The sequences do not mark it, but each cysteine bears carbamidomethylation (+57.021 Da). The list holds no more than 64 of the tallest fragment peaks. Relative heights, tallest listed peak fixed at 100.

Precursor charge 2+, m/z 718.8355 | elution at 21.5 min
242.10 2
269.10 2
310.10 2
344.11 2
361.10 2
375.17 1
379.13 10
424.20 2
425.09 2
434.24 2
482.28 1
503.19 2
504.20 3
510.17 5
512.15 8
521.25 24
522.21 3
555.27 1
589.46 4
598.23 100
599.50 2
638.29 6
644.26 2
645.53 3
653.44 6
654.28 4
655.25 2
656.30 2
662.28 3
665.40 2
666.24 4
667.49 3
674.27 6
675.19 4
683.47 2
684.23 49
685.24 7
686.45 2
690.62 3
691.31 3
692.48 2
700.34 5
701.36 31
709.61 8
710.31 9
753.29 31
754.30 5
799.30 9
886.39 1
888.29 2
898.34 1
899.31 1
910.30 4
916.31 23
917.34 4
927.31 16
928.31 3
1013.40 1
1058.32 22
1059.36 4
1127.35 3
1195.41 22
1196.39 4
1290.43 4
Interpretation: LQHMQDYPNYK
Chance of being right: 0.99
Could also be: none
Elemental formula: C64H93N17O19S; Calculated mass: 1435.6554 Da; Matched intensity: 77%; Backbone bonds with an ion: 10 of 10; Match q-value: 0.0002; Precursor neutral mass: 1435.656 Da
Labelled peaks: 598.23 y9++; 684.23 y5; 753.29 b6; 521.25 y4; 916.31 b7; 1058.32 y8; 1195.41 y9; 927.31 y7; 379.13 b3; 799.30 y6; 709.61 p-H2O++; 685.24 y5 13C; 638.29 b5; 754.30 b6 13C; 510.17 b4; 1196.39 y9 13C; 1059.36 y8 13C; 1290.43 b10; 910.30 y7-NH3; 917.34 b7 13C; 666.24 y5-H2O; 1127.35 b9; 504.20 y4-NH3; 522.21 y4 13C; 928.31 y7 13C; 662.28 y10++; 361.10 b3-H2O; 242.10 b2; 503.19 y4-H2O; 310.10 y2; 424.20 y3; 899.31 b7-NH3; 1013.40 b8; 898.34 b7-H2O

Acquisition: Recorded for this sample: run type: standard; material: synthetic tryptic peptide pool. These are CID spectra acquired on Orbitrap Fusion ETD. Fragment tolerance: 0.5 m/z. Sample: chemically synthesised peptides.